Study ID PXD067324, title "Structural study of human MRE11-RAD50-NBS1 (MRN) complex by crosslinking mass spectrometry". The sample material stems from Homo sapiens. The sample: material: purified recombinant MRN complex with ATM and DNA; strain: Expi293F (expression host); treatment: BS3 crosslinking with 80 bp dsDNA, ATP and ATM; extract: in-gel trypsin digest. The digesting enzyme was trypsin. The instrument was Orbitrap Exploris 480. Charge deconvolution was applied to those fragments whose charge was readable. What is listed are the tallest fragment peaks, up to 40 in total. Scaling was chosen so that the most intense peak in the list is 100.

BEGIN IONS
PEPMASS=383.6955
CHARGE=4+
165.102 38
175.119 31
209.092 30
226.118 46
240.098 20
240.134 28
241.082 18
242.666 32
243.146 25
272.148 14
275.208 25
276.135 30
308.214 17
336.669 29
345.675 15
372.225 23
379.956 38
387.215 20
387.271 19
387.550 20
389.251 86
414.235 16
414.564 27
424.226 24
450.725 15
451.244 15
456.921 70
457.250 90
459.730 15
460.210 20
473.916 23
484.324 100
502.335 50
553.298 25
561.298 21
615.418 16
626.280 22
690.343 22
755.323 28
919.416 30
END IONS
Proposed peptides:
  NEELKEVEEERK: high, 90%
Mods: none; Formula: C63H106N18O26; Theoretical neutral mass: 1530.7526 Da; Precursor error: +0.2 ppm; Explained intensity: 14%; Cleavages seen: 4 of 11; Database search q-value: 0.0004; Protein: DNA repair protein RAD50 (RAD50, Q92878); Location: 1028-1039; Taxon: Homo sapiens; Precursor neutral mass: 1530.753 Da
Matched peaks: 561.30 -> y4 | 690.34 -> y5 | 345.68 -> y5^2+ | 459.73 -> y7^2+ | 387.22 -> y9^3+ | 272.15 -> y4-H2O^2+ | 336.67 -> y5-H2O^2+ | 450.73 -> y7-H2O^2+ | 387.55 -> y9^3+ 13C